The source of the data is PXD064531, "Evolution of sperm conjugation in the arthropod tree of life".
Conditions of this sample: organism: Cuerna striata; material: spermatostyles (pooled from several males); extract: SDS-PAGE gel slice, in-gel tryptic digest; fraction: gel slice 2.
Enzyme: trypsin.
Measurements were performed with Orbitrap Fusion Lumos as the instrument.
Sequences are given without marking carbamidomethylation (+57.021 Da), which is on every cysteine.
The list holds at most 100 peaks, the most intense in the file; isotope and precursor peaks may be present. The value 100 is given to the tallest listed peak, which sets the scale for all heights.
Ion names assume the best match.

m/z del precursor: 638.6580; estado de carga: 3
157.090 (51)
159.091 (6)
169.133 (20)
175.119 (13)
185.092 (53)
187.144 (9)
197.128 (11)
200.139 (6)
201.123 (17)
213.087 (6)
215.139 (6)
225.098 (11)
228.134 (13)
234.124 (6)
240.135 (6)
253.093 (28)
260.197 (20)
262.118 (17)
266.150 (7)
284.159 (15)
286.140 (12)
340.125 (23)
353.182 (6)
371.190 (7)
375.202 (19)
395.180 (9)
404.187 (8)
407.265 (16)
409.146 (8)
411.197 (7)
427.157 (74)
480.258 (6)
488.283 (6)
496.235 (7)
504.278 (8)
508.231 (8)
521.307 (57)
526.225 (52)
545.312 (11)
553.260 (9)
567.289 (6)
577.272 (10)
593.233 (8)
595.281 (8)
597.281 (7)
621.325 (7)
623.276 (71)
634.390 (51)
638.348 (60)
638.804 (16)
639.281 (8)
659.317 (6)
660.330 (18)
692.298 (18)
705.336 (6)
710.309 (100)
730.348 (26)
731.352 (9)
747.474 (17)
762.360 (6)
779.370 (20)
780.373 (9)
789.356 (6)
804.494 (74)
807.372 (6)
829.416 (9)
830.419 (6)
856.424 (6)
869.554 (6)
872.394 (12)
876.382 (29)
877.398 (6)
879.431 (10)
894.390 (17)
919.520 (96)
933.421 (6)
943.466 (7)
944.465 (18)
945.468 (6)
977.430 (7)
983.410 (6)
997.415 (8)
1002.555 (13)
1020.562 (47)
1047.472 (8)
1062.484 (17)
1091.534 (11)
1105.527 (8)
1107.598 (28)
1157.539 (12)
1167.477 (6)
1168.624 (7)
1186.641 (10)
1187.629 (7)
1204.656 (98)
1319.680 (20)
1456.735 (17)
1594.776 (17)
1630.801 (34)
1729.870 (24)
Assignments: 260.197 = y2 | 407.265 = y3 | 521.307 = y4 | 634.390 = y5 | 747.474 = y6 | 804.494 = y7 | 919.520 = y8 | 1020.562 = y9 | 1107.598 = y10 | 1204.656 = y11 | 1319.680 = y12 | 1456.735 = y13 | 1630.801 = y15 | 1729.870 = y16 | 185.092 = b2 | 284.159 = b3 | 371.190 = b4 | 595.281 = b6 | 710.309 = b7 | 404.187 = b8^2 | 894.390 = b9 | 1167.477 = b12 | 504.278 = y4-NH3 | 1002.555 = y9-H2O | 1186.641 = y11-H2O | 1187.629 = y11-NH3 | 856.424 = y16-H2O^2 | 266.150 = b3-H2O | 353.182 = b4-H2O | 577.272 = b6-H2O | 692.298 = b7-H2O | 789.356 = b8-H2O | 395.180 = b8-H2O^2 | 876.382 = b9-H2O | 977.430 = b10-H2O | 567.289 = a6 | 169.133 = int PV-CO | 197.128 = int PV | 200.139 = int IN-CO | 213.087 = int DP | 225.098 = int SH | 228.134 = int IN | 234.124 = int NF-CO | 253.093 = int HD | 262.118 = int NF | 286.140 = int PST | 340.125 = int SHD | 375.202 = int INF | 411.197 = int VSSH | 427.157 = int SSHD | 488.283 = int LINF | 623.276 = int PVSSHD
Best hit: SPVSSHDPSTN[+0.9840]GLINFIK, 99%
Chemical formula: C84H132N22O29; Mass error: -0.5 ppm; Matched intensity: 68%; Backbone bonds with an ion: 15 of 17; Protein: Glucose-6-phosphate isomerase (g.34573, A0A1B6EI91); Location: 342-359; Observed mass: 1912.952 Da; Order taken from the database: S1-P2, I17-K18